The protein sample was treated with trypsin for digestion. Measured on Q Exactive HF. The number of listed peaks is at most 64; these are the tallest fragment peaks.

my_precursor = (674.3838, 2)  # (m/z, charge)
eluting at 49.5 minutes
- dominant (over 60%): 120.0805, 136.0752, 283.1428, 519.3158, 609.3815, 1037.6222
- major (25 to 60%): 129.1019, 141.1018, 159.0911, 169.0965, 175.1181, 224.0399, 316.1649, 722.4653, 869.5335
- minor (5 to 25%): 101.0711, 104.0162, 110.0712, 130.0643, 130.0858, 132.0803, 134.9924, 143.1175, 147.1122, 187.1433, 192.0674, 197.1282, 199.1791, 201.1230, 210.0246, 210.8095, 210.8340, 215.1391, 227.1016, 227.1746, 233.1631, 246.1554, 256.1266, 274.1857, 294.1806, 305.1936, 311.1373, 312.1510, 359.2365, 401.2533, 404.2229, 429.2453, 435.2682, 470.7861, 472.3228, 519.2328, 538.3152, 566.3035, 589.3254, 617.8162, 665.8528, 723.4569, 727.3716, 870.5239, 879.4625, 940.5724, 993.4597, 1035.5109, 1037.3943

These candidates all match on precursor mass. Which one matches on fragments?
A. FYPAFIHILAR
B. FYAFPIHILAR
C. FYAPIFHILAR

The peptide is FYPAFIHILAR (A). Matched b and y ion counts: 14 for A, 10 for B and 11 for C.

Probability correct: 0.99
Identified fragments: 110.0712 immonium H, 120.0805 immonium F, 136.0752 immonium Y, 141.1018 internal PA-CO, 169.0965 internal PA, 175.1181 y1, 199.1791 internal IL-CO, 227.1746 internal IL, 246.1554 y2, 283.1428 a2, 305.1936 y5^2, 311.1373 b2, 316.1649 internal PAF, 359.2365 y3, 429.2453 internal PAFI, 435.2682 y7^2, 470.7861 y8^2, 472.3228 y4, 519.3158 y9^2, 566.3035 internal PAFIH, 609.3815 y5, 722.4653 y6, 869.5335 y7, 940.5724 y8, 1037.6222 y9